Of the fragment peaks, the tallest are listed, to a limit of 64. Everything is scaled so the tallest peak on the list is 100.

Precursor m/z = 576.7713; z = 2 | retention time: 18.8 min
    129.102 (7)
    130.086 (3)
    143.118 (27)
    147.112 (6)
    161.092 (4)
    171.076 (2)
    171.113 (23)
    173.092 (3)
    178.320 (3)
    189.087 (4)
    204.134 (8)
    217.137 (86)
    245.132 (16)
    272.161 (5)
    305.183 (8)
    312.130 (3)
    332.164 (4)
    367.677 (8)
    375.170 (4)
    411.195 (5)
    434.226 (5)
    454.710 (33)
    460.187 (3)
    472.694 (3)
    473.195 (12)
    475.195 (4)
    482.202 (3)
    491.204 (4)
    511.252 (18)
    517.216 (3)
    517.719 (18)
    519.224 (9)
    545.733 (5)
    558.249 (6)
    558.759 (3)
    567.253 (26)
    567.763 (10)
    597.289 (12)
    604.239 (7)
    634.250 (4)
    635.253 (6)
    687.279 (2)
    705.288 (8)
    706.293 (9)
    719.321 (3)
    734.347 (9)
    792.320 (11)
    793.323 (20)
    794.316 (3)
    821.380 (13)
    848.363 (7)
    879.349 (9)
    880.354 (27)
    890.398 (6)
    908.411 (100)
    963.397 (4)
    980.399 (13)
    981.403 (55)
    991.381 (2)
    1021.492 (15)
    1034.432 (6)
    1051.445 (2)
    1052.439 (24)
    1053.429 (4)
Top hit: MISSHYETGK - 0.99
Elemental formula: C49H77N13O17S
Explained intensity: 50%
Observed mass: 1151.528 Da
Order taken from the database: none
Ion assignments:
- y1-18, 129.102
- y1-17, 130.086
- y1, 147.112
- y2, 204.134
- a2, 217.137
- b2, 245.132
- y3, 305.183
- int. SSH, 312.130
- b3, 332.164
- y6^2, 367.677
- y7^2, 411.195
- y4, 434.226
- y8^2, 454.710
- int. SSHY, 475.195
- y9^2, 511.252
- p-18^2, 567.763
- y5, 597.289
- b6, 719.321
- y6, 734.347
- y7, 821.380
- b7, 848.363
- y8-18, 890.398
- y8, 908.411
- y9, 1021.492
Further peaks fit a co-eluting peptide: VATSSADGSC[Nethylmaleimide]K (2+, m/z 575.76): b2 171.113, b3 272.161, y2 375.170, y4 519.224, y5 634.250, y6 705.288, y7 792.320, y8 879.349, y9 980.399, y10 1051.445

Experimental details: Species in the dataset: Yarrowia lipolytica and Rhodotorula toruloides. Proteolysis was carried out with trypsin. Precursors were fragmented using HCD.